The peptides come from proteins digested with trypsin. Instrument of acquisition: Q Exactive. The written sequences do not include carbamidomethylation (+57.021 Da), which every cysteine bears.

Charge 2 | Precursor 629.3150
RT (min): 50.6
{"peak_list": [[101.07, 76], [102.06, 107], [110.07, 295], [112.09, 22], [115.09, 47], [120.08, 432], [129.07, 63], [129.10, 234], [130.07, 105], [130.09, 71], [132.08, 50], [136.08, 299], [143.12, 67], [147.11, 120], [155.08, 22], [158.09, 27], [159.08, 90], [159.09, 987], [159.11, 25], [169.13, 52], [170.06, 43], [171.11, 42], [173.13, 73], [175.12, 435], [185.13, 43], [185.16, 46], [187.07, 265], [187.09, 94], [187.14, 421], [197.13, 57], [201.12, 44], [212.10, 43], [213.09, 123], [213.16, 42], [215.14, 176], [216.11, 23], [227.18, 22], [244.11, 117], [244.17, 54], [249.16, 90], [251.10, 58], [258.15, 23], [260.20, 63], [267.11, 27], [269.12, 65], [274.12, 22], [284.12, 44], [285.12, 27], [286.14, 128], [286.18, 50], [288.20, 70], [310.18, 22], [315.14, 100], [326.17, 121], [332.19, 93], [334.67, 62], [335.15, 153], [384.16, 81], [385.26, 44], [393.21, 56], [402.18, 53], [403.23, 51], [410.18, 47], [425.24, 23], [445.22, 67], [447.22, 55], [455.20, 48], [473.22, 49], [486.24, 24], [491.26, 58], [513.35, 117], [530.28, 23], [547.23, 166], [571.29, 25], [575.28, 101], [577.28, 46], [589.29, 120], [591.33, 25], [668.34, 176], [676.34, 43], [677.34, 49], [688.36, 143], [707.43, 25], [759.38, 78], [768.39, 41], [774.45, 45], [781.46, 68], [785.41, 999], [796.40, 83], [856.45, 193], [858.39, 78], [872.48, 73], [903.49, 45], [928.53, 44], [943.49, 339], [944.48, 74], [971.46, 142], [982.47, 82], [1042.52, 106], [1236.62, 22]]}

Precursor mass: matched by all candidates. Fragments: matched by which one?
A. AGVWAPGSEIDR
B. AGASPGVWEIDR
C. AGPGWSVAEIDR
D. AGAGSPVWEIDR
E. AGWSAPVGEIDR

(E)
Matched b and y fragment ions: 3 for A, 3 for B, 3 for C, 3 for D and 12 for E.

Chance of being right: 0.99
Fragment ions:
mz,ion
101.07,a2
102.06,imm. E
112.09,imm. R-NH3
129.07,b2
158.09,y1-NH3
159.09,imm. W
175.12,y1
286.14,int(VGE)
315.14,b3
384.16,b4-H2O
393.21,y7++
402.18,b4
403.23,y3
445.22,a5
455.20,b5-H2O
473.22,b5
571.29,y5-H2O
589.29,y5
688.36,y6
768.39,y7-NH3
785.41,y7
856.45,y8
943.49,y9